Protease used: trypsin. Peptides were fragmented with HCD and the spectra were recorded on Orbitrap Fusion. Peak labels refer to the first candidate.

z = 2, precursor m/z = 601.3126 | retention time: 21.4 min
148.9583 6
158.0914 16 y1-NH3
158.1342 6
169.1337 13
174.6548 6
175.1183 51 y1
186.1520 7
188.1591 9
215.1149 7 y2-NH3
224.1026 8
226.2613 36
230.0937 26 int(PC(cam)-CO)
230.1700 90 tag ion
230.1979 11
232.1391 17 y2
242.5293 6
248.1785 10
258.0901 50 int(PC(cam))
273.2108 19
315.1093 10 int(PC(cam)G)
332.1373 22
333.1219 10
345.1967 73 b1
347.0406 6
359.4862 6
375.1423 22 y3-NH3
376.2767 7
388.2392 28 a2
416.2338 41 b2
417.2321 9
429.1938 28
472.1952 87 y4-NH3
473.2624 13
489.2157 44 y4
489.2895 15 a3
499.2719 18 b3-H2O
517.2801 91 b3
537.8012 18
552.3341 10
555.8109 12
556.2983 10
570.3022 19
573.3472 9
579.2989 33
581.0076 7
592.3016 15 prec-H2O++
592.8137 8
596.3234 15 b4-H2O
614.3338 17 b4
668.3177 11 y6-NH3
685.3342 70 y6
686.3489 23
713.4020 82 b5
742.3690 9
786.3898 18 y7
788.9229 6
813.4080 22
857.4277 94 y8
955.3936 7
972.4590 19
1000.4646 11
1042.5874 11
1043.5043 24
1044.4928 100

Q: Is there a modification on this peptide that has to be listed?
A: Yes, the peptide carries a TMT 6/10/11-plex tag on the N-terminus and carbamidomethylation on C7.

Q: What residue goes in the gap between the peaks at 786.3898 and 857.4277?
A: The match is alanine (A): gap 71.0379, residue mass 71.0371.

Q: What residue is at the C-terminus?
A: Arginine (R)

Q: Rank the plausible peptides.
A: (tmt)-DATPVPC(cam)GR
ID confidence: 99%

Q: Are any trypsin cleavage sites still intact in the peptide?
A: None were missed.

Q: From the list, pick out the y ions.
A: y1, y2, y4, y6, y7 and y8.

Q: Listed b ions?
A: b1, b2, b3, b4 and b5.